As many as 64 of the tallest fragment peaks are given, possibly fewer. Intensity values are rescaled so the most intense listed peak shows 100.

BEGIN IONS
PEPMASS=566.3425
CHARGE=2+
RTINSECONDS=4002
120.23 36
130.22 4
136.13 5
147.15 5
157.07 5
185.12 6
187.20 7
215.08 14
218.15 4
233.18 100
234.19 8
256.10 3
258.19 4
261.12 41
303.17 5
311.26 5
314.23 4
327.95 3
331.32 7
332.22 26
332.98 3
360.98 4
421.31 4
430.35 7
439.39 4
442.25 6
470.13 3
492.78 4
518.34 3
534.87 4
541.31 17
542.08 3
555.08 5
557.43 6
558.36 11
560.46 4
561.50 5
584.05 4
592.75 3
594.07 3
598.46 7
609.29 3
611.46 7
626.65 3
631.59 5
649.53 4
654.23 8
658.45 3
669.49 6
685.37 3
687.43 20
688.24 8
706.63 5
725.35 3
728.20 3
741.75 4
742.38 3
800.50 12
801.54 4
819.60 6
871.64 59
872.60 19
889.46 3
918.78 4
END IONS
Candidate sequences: {"FIAIEQVIAK": "99%"}
Modifications: none | Elemental formula: C54H90N12O14 | Error: +0.4 ppm | Cleavages seen: 8 of 9 | Source protein: Polyphosphate kinase (ppk, A0A1S1P539) | Residues: 278-287 | Order taken from the database: F1-I2
Marked peaks: y1+ at 147.15; y2+ at 218.15; y3+ at 331.32; y4+ at 430.35; y5+ at 558.36; y6+ at 687.43; y7+ at 800.50; y8+ at 871.64; b2+ at 261.12; b3+ at 332.22; y5-NH3+ at 541.31; y6-H2O+ at 669.49; b6-NH3+ at 685.37; a2+ at 233.18; y6+ M+1 at 688.24; y8+ M+1 at 872.60

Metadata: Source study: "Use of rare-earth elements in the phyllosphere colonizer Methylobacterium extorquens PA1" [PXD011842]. Material from Methylorubrum extorquens PA1 was analysed. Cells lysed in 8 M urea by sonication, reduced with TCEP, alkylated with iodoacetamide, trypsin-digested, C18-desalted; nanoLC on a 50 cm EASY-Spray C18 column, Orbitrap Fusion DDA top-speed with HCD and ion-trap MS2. Sample details: strain: PA1; material: bacterial cells; setting: in planta (Arabidopsis thaliana phyllosphere). Protease: trypsin. MS/MS on Orbitrap Fusion, fragmentation by HCD. MS2 resolution: low (0.5 m/z tolerance).